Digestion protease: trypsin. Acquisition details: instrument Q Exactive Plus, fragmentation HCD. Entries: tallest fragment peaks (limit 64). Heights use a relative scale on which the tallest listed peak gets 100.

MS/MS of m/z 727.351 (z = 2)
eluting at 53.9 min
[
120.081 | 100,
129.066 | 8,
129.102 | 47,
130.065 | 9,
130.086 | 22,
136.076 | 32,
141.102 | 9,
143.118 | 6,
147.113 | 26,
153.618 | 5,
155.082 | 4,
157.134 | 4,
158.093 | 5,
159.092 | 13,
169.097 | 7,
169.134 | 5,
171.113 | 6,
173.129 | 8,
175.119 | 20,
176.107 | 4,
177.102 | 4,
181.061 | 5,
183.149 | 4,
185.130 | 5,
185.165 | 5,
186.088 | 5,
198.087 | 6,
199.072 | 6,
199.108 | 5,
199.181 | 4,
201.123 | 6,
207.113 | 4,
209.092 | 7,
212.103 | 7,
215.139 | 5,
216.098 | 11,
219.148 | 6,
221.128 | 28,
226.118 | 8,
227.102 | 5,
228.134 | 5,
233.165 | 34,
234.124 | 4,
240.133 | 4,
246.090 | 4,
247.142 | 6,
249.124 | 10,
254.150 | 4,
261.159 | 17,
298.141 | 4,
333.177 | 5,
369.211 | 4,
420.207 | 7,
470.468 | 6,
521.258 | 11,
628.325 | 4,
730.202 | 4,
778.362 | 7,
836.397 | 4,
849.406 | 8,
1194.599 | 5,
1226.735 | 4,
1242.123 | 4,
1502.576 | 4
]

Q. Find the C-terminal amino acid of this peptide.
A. It is lysine (K).

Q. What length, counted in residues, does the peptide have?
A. The peptide has 13 residues.

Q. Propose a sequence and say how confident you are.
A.
1) IFSQEAAWTSGEK 99%

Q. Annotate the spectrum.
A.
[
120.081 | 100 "imm. F",
129.066 | 8 "unknown",
129.102 | 47 "y1-H2O",
130.065 | 9 "unknown",
130.086 | 22 "y1-NH3",
136.076 | 32 "unknown",
141.102 | 9 "unknown",
143.118 | 6 "unknown",
147.113 | 26 "y1",
153.618 | 5 "unknown",
155.082 | 4 "unknown",
157.134 | 4 "unknown",
158.093 | 5 "unknown",
159.092 | 13 "imm. W",
169.097 | 7 "unknown",
169.134 | 5 "unknown",
171.113 | 6 "unknown",
173.129 | 8 "unknown",
175.119 | 20 "unknown",
176.107 | 4 "unknown",
177.102 | 4 "unknown",
181.061 | 5 "unknown",
183.149 | 4 "unknown",
185.130 | 5 "unknown",
185.165 | 5 "unknown",
186.088 | 5 "unknown",
198.087 | 6 "unknown",
199.072 | 6 "unknown",
199.108 | 5 "unknown",
199.181 | 4 "unknown",
201.123 | 6 "unknown",
207.113 | 4 "unknown",
209.092 | 7 "unknown",
212.103 | 7 "unknown",
215.139 | 5 "unknown",
216.098 | 11 "unknown",
219.148 | 6 "unknown",
221.128 | 28 "unknown",
226.118 | 8 "unknown",
227.102 | 5 "unknown",
228.134 | 5 "unknown",
233.165 | 34 "a2",
234.124 | 4 "unknown",
240.133 | 4 "unknown",
246.090 | 4 "unknown",
247.142 | 6 "unknown",
249.124 | 10 "unknown",
254.150 | 4 "unknown",
261.159 | 17 "b2",
298.141 | 4 "unknown",
333.177 | 5 "y3",
369.211 | 4 "unknown",
420.207 | 7 "y4",
470.468 | 6 "unknown",
521.258 | 11 "y5",
628.325 | 4 "unknown",
730.202 | 4 "unknown",
778.362 | 7 "y7",
836.397 | 4 "unknown",
849.406 | 8 "y8",
1194.599 | 5 "unknown",
1226.735 | 4 "unknown",
1242.123 | 4 "unknown",
1502.576 | 4 "unknown"
]

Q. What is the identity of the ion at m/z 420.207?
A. The ion y4 gives the peak at m/z 420.207; it corresponds to the last 4 residues (SGEK), charge 1+.

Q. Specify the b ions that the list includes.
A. b2.

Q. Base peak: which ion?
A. Ion: imm. F. m/z: 120.081. Corresponds to the immonium ion of phenylalanine.